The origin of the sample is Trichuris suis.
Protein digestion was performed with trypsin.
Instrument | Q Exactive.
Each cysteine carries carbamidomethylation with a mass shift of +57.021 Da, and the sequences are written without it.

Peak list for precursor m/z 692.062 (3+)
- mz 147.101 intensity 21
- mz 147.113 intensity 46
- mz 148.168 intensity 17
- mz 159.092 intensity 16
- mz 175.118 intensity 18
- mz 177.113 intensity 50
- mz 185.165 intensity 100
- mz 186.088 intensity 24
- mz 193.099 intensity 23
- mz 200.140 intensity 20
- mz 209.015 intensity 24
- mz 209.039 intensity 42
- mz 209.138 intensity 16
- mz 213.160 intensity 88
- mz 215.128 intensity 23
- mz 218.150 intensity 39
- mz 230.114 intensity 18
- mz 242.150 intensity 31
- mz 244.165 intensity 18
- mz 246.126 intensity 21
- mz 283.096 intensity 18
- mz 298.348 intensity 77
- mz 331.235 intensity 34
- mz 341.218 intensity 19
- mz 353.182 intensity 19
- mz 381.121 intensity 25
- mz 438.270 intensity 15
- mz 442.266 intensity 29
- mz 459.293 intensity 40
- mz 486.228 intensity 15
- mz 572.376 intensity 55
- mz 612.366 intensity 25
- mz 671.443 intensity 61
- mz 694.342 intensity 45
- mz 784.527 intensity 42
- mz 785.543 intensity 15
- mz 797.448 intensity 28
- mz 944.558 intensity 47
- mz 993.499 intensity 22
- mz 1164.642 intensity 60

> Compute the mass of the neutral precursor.
2073.164 Da [(m/z − 1.00728) × 3].

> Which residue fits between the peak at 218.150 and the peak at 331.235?
The gap comes to 113.085. The residue that fits is leucine or isoleucine (L/I), residue mass 113.084.

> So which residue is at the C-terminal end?
Lysine (K)

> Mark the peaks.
{"147.113": "y1", "185.165": "a2", "186.088": "internal-GQ", "200.140": "y2-H2O", "213.160": "b2", "218.150": "y2", "230.114": "internal-TGA", "242.150": "internal-QI", "331.235": "y3", "341.218": "internal-VLQ", "381.121": "internal-GYC", "442.266": "y4-NH3", "459.293": "y4", "572.376": "y5", "612.366": "b7", "671.443": "y6", "784.527": "y7", "797.448": "b9", "944.558": "y8", "1164.642": "y10"}

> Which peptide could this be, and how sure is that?
VLVTGAAGQIGYCIVLQIAK - high, 99%

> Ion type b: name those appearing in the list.
b2, b7 and b9.

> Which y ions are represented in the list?
y1, y2, y3, y4, y5, y6, y7, y8 and y10.